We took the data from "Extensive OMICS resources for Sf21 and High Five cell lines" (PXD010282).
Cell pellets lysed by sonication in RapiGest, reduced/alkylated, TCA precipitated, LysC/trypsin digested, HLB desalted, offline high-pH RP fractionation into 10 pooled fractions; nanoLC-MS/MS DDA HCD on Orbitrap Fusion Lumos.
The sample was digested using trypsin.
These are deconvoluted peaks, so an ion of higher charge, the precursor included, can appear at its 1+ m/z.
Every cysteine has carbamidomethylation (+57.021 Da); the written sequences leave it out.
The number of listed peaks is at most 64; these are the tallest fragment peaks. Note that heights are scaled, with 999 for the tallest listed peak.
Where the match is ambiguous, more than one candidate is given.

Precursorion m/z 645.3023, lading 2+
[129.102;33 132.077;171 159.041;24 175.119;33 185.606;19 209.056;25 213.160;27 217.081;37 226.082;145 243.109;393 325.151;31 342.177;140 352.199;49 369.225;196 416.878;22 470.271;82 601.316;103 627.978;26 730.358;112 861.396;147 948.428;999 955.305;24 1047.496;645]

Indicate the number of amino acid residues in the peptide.
11 amino acid residues.

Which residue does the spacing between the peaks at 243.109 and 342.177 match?
Gap of 99.068 observed, consistent with residue mass 99.068 for valine (V).

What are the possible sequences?
NQVSMEMTPPR [very strong]

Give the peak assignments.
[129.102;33[n/a] 132.077;171[n/a] 159.041;24[n/a] 175.119;33[y1] 185.606;19[n/a] 209.056;25[n/a] 213.160;27[n/a] 217.081;37[n/a] 226.082;145[b2-NH3] 243.109;393[b2] 325.151;31[b3-NH3] 342.177;140[b3] 352.199;49[y3-NH3] 369.225;196[y3] 416.878;22[n/a] 470.271;82[y4] 601.316;103[y5] 627.978;26[n/a] 730.358;112[y6] 861.396;147[y7] 948.428;999[y8] 955.305;24[n/a] 1047.496;645[y9]]